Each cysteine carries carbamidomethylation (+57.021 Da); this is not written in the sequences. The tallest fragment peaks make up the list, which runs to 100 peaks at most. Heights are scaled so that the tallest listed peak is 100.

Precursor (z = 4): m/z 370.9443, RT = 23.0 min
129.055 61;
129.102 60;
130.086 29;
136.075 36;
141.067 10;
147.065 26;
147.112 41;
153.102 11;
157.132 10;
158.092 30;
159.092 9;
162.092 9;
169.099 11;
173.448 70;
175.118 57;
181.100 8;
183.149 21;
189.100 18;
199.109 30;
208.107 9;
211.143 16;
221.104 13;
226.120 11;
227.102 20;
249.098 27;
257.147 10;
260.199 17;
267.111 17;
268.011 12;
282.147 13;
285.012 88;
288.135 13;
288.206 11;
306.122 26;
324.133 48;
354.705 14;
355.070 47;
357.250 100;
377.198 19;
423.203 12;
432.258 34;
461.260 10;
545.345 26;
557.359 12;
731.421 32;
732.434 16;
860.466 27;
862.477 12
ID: EHGVTPEWIKER
ID confidence: very high
Chemical formula: C66H101N19O20 | Error: +0.7 ppm | Explained intensity: 28% | Backbone bonds with an ion: 8 of 11 | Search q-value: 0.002 | Protein match: Acetyl-CoA C-acetyltransferase (atoB, D5RE94) | Position in protein: 334-345 | Organism: Fusobacterium nucleatum | Neutral mass: 1479.748 Da | Order not shown by the fragments: E1-H2, T5-P6, K10-E11
Fragment matches:
- 175.12: y(1)
- 324.13: b(3)
- 432.26: y(3)
- 731.42: y(5)
- 158.09: y(1)-NH3
- 249.10: b(2)-H2O
- 860.47: y(6)
- 306.12: b(3)-H2O
- 545.35: y(4)
- 267.11: b(2)
- 423.20: b(4)
- 159.09: imm. W

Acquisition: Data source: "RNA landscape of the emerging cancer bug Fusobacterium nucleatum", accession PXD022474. Sample organism: Fusobacterium nucleatum subsp. nucleatum ATCC 23726. Experimental condition: strain: ATCC 23726. Proteolytic enzyme: trypsin. Instrument: Orbitrap Fusion; fragmentation: HCD.